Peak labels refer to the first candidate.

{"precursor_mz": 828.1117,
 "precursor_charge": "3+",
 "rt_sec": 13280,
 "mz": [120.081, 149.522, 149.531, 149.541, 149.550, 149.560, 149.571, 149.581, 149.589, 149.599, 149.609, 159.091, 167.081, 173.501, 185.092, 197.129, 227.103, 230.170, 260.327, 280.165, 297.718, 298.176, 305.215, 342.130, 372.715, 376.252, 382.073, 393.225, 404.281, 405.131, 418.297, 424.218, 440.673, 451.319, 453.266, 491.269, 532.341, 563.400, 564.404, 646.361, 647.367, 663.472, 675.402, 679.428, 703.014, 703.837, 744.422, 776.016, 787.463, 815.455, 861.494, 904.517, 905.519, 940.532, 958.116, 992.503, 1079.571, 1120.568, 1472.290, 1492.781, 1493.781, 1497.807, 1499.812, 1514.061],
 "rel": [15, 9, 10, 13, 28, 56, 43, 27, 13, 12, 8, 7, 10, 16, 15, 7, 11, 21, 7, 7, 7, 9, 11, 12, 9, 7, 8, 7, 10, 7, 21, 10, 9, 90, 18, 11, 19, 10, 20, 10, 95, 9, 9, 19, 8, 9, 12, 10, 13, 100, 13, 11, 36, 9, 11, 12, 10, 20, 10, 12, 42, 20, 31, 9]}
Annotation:
451.319 → y1
564.404 → y2
679.428 → y3
905.519 → y5
453.266 → y5^2
1079.571 → y7
376.252 → b1
532.341 → b3
647.367 → b4
744.422 → b5
815.455 → b6
787.463 → a6
280.165 → internal PSL-18
298.176 → internal PSL
342.130 → internal PED
120.081 → imm(F)
305.215 → whole tag
Best match: [TMTpro]-AGVDPAPSLGSFSSPEDIK[TMTpro] - very likely, 90%
Monoisotopic mass: 2481.3248 Da | Intensity explained: 42% | Bonds covered: 10 of 18 | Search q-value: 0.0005 | From protein: Tensin-3 (Tns3, Q5SSZ5) | Taxon: Mus musculus | Observed mass: 2481.313 Da | Order not shown by the fragments: G2-V3, P7-F12, P15-E16

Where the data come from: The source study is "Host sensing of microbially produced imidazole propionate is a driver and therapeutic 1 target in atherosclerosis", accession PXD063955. Derived from Mus musculus. Peptides were produced with trypsin as the protease. Fragmentation by HCD; spectra measured on Orbitrap Fusion.